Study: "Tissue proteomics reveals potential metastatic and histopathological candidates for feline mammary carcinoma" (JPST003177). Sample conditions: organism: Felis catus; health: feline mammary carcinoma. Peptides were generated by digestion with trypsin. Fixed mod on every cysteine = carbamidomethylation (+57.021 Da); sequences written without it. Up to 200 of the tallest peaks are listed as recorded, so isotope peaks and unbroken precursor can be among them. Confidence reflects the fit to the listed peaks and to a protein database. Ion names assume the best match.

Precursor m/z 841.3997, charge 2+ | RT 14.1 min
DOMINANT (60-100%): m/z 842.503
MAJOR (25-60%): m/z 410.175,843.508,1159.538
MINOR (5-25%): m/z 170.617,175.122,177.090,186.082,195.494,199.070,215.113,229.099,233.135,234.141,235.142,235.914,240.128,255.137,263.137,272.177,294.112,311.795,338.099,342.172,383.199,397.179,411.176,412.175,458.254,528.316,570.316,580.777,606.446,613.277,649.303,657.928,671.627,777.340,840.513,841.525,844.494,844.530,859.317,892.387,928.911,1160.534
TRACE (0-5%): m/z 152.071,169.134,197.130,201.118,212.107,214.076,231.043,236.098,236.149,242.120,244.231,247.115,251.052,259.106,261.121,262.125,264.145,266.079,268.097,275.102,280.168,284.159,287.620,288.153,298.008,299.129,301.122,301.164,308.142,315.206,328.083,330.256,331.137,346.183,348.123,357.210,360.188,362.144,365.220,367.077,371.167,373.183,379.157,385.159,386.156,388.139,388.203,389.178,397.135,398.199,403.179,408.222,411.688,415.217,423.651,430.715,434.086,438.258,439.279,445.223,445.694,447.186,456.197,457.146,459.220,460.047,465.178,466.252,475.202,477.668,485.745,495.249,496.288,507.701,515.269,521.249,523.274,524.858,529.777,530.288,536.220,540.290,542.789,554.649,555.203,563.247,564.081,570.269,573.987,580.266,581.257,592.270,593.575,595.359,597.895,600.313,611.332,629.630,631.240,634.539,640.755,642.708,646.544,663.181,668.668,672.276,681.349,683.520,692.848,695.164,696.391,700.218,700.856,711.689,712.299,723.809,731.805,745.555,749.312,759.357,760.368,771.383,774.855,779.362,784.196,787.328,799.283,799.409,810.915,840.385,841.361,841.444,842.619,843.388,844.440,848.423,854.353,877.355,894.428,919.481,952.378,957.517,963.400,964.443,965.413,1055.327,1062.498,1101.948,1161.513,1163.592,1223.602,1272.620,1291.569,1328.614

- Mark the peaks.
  [(235.14, "a2"), (236.15, "a2 13C"), (263.14, "b2"), (388.20, "y3-H2O"), (389.18, "y3-NH3"), (410.18, "b3"), (411.18, "b3 13C"), (523.27, "b4"), (580.27, "y10++"), (649.30, "y5"), (759.36, "y6-H2O"), (777.34, "y6"), (841.44, "b8-CH4SO"), (892.39, "y7"), (963.40, "y8"), (1062.50, "y9"), (1159.54, "y10"), (1160.53, "y10 13C"), (1272.62, "y11")]

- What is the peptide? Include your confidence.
  YVM[Oxidation]LPVADQENCVK - near certain, 99%

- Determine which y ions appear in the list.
  y5, y6, y7, y8, y9, y10 and y11.

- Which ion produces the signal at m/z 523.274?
  The peak at m/z 523.274 is the ion b4, which here means the first 4 residues (YVML), charge 1+.

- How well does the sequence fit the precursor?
  The calculated m/z equals 841.3998; accordingly, the error equals -0.2 ppm.